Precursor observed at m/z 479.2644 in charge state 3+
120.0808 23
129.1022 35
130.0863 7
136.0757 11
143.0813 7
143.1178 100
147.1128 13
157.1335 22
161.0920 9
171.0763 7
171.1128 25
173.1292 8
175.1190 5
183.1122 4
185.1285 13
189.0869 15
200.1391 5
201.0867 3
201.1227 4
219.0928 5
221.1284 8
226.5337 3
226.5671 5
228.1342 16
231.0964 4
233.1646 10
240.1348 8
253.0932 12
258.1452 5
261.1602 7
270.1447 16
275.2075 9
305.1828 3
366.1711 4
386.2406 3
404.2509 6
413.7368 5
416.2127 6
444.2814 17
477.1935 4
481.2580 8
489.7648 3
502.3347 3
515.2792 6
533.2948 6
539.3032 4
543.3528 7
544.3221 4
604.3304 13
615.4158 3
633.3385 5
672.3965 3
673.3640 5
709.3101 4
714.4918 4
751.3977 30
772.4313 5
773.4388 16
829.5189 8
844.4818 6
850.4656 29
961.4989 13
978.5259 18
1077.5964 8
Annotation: 147.1128: y1+ | 275.2075: y2+ | 404.2509: y3+ | 533.2948: y4+ | 604.3304: y5+ | 751.3977: y6+ | 850.4656: y7+ | 978.5259: y8+ | 489.7648: y8++ | 1077.5964: y9+ | 539.3032: y9++ | 633.3385: y11++ | 171.1128: b2+ | 258.1452: b3+ | 129.1022: y1-H2O+ | 130.0863: y1-NH3+ | 386.2406: y3-H2O+ | 515.2792: y4-H2O+ | 961.4989: y8-NH3+ | 481.2580: y8-NH3++ | 240.1348: b3-H2O+ | 143.1178: a2+ | 161.0920: int. ST-CO | 171.0763: int. ST-H2O | 173.1292: int. TV-CO | 183.1122: int. TV-H2O | 189.0869: int. ST | 200.1391: int. VQ-CO | 201.0867: int. AE | 201.1227: int. TV | 228.1342: int. VQ | 416.2127: int. STVQ | 120.0808: imm(F)
Top hit: AVSTVQVFAEEKK (prob. 0.99)
Molecular formula: C64H106N16O21
Monoisotopic mass: 1434.7718 Da
Backbone bonds with an ion: 11 of 12
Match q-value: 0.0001
From protein: histidine kinase (Ferpe_0203, H9UA11)
Species: Fervidobacterium pennivorans
Precursor neutral mass: 1434.771 Da
Order not shown by the fragments: A1-V2
Probably co-isolated: LATEVPTVK (2+), giving 185.1285: b2+ | 444.2814: y4+ | 543.3528: y5+ | 672.3965: y6+ | 773.4388: y7+ | 844.4818: y8+

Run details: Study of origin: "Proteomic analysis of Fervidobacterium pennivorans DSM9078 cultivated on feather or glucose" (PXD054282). Organism of origin: Fervidobacterium pennivorans DSM 9078. Recorded for this sample: strain: DSM 9078; genome: CP003260. The peptides come from proteins digested with trypsin. Instrument: Orbitrap Exploris 480.